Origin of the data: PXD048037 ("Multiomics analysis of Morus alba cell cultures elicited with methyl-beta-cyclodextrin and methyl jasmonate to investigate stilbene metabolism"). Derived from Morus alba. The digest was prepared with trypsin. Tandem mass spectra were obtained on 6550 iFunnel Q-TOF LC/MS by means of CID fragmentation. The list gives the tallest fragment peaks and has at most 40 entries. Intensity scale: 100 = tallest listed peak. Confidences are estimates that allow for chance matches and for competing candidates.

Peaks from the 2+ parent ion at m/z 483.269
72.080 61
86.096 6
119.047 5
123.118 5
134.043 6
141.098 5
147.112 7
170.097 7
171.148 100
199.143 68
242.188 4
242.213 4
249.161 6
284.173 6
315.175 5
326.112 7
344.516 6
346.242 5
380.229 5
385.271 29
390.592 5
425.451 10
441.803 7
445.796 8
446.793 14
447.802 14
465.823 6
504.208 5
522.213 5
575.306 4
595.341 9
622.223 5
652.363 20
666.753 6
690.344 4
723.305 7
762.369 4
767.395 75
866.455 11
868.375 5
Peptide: VVDGYSVVK (99%)
Mods: none
Molecular formula: C44H72N10O14
Calculated monoisotopic mass: 964.5229 Da
Bond coverage: 5 of 8
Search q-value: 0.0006
Protein match: Peptidyl-prolyl cis-trans isomerase (L484_024532, W9RQR8)
Observed mass: 964.523 Da
Fragment assignments:
y_1	147.112
y_5	595.341
y_6	652.363
y_7	767.395
y_8	866.455
b_2	199.143
a_2	171.148
imm V	72.080